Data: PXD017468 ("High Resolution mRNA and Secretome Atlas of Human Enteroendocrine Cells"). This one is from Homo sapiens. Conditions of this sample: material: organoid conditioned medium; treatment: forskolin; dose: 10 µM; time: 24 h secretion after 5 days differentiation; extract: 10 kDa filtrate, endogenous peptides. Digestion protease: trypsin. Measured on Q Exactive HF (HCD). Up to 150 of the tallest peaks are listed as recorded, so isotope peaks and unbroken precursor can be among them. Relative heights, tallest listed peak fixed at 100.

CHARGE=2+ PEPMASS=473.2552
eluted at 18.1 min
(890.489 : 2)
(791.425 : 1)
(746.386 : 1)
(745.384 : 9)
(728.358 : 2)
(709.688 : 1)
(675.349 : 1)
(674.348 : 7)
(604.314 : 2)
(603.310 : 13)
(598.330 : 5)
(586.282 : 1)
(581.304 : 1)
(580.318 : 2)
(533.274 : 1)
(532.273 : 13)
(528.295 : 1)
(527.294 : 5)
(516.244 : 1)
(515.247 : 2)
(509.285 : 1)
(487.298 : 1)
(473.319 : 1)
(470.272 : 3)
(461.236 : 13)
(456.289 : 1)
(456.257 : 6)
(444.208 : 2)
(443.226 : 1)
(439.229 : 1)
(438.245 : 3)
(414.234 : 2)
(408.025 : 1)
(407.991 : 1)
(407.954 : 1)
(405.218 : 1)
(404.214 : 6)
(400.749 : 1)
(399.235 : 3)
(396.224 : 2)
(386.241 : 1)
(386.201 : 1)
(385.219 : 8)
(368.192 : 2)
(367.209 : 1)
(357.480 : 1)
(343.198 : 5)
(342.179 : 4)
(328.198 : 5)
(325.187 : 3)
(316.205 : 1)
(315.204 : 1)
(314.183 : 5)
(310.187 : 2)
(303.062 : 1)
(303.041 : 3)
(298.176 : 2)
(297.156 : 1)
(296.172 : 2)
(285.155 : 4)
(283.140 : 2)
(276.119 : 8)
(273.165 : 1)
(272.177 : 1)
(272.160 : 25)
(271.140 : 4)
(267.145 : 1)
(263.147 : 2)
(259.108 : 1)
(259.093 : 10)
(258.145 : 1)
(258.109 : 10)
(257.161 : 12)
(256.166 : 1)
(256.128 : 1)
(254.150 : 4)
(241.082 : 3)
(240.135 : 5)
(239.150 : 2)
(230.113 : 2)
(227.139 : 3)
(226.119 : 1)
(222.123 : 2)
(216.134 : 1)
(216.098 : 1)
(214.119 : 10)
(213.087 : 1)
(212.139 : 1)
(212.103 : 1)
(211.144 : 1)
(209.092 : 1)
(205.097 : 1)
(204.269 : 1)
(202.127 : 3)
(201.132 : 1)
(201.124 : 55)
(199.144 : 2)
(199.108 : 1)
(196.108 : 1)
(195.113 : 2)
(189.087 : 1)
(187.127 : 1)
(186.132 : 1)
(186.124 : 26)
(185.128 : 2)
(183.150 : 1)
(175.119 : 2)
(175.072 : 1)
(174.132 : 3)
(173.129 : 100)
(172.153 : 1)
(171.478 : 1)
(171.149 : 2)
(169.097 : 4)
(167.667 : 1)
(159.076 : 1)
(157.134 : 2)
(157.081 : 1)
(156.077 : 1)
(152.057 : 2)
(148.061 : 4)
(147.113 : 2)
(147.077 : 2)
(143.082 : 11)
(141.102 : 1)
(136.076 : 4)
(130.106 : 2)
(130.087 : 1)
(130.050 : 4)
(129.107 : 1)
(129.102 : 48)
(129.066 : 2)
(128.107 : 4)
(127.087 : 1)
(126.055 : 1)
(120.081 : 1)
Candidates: {"SLAAAAGKQE": "99%"}
Precursor error: +3.3 ppm
Cleavages seen: 8 of 9
Protein's organism: Homo sapiens
Precursor neutral mass: 944.496 Da
Peak labels:
- a2+, 173.13
- b2+, 201.12
- internal GK, 186.12
- b3+, 272.16
- y5+, 532.27
- y4+, 461.24
- y6+, 603.31
- internal KQ, 257.16
- internal AA, 143.08
- internal AAA, 214.12
- y2-H2O+, 258.11
- y2-NH3+, 259.09
- y8+, 745.38
- y2+, 276.12
- internal AGKQ, 385.22
- y7+, 674.35
- y3+, 404.21
- b4+, 343.20
- internal GKQ, 314.18
- internal AAGK, 328.20
- b3-H2O+, 254.15
- y1+, 148.06
- internal AAAA, 285.16
- y1-H2O+, 130.05
- internal AAAG, 271.14
- b4-H2O+, 325.19
- a2+ isotope, 174.13
- b2+ isotope, 202.13
- internal AG, 129.07
- b5-H2O+, 396.22
- y4-NH3+, 444.21
- y8-NH3+, 728.36
- y6+ isotope, 604.31
- y5-NH3+, 515.25
- internal LA, 185.13
- b5+, 414.23
- internal LA-CO, 157.13
- internal GK isotope, 187.13
- a5+, 386.24
- y7+ isotope, 675.35
- y5+ isotope, 533.27
- y6-NH3+, 586.28
- y8+ isotope, 746.39
- a4+, 315.20
- y3-H2O+, 386.20
- b3+ isotope, 273.17
- y4-H2O+, 443.23
- internal LAA, 256.17
- y3+ isotope, 405.22